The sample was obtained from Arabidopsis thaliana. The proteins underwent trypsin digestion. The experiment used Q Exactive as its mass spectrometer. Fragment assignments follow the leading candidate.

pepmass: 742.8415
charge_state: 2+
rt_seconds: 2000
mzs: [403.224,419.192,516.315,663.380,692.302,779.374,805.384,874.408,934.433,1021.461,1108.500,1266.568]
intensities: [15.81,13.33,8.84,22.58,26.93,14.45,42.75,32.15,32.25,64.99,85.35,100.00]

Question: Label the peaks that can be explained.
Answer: [(419.192, "y3"), (692.302, "y5"), (805.384, "y6"), (934.433, "y7"), (1021.461, "y8"), (1108.500, "y9"), (1266.568, "y11")]

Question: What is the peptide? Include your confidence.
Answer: AFGTSSELC[Carbamidomethyl]IDER (99%)

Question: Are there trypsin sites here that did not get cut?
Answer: No missed cleavages.